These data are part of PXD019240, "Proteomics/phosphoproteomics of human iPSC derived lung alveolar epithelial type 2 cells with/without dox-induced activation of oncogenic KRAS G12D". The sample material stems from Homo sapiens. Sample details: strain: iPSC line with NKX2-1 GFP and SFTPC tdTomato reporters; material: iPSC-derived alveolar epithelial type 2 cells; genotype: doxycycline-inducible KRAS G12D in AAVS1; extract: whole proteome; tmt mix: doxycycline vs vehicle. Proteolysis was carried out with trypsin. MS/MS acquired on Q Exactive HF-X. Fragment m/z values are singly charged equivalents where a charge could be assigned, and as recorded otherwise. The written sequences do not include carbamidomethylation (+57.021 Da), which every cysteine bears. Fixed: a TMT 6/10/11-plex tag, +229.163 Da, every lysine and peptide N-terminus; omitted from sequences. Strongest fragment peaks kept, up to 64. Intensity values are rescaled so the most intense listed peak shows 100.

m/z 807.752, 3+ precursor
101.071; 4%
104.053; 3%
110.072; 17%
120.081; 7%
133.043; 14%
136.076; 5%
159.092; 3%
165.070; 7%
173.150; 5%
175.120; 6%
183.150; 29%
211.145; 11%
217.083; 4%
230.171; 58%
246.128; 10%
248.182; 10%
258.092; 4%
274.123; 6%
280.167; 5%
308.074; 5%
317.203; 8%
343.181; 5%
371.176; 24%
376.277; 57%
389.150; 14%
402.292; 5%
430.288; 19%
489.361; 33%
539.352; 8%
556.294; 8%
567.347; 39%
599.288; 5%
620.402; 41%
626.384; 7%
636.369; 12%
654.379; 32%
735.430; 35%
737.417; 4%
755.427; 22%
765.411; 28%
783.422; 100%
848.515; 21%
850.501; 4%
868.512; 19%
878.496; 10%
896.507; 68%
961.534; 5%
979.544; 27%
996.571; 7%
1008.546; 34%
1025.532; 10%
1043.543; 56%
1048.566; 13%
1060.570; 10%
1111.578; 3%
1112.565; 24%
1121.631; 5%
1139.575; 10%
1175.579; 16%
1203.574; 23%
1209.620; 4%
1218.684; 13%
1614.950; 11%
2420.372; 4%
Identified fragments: 376.277 -> y1, 489.361 -> y2, 620.402 -> y3, 735.430 -> y4, 848.515 -> y5, 1008.546 -> y6, 1121.631 -> y7, 1218.684 -> y8, 317.203 -> b1, 430.288 -> b2, 567.347 -> b3, 654.379 -> b4, 783.422 -> b5, 896.507 -> b6, 1043.543 -> b7, 1203.574 -> b8, 636.369 -> b4-18, 765.411 -> b5-18, 878.496 -> b6-18, 979.544 -> b7-64, 1025.532 -> b7-18, 1139.575 -> b8-64, 402.292 -> a2, 539.352 -> a3, 626.384 -> a4, 755.427 -> a5, 868.512 -> a6, 1175.579 -> a8, 183.150 -> internal-PI-28, 211.145 -> internal-PI, 217.083 -> internal-SE, 246.128 -> internal-IC-28, 258.092 -> internal-CP, 274.123 -> internal-IC, 308.074 -> internal-M(ox)C, 371.176 -> internal-CPI, 389.150 -> internal-CLD, 599.288 -> internal-PICLD, 104.053 -> imm(M), 110.072 -> imm(H), 133.043 -> imm(C(cam)), 230.171 -> cleaved tag
Putative peptide: SLHSELM(ox)CPICLDMLK 99%
Chemical formula: C98[13C]8H179N23[15N]2O30S4 | Calculated monoisotopic mass: 2420.2342 Da | Share of listed intensity explained: 86% | Order not shown by the fragments: none